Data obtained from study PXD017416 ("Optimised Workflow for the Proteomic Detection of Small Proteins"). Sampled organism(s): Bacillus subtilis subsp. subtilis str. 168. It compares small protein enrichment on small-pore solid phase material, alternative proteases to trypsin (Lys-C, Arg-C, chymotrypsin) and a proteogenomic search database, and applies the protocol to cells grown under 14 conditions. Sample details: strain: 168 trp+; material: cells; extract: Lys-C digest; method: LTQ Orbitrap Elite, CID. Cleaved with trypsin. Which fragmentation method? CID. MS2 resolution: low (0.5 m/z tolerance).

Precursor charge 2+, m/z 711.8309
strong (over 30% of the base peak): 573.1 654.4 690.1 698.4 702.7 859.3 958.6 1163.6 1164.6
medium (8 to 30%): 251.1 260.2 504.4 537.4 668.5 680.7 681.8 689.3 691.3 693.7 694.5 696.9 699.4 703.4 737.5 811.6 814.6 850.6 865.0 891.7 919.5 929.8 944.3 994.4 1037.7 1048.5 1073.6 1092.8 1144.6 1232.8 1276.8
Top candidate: DYADFLH[Carbamidomethyl]EDLK (strong, 90%)
PTMs: carbamidomethylation on H7 | Error: +0.7 ppm | Explained intensity: 60% | Backbone bonds with an ion: 10 of 10 | Protein: Small ribosomal subunit protein uS3 (rpsC, P21465) | Taxon: Bacillus subtilis | Order not fixed by the main ion series: none
Assignments:
- 260.2: y2 +LK
- 504.4: y4 +ED
- 698.4: y5 +H[Carbamidomethyl]
- 811.6: y6 +L
- 958.6: y7 +F
- 1073.6: y8 +D
- 537.4: y8++
- 1144.6: y9 +A
- 573.1: y9++
- 654.4: y10++ +Y
- 919.5: b7
- 1048.5: b8 +E
- 1163.6: b9 +D
- 1276.8: b10 +L
- 251.1: a2
- 702.7: precursor-H2O++
- 699.4: y5 isotope
- 1164.6: b9 isotope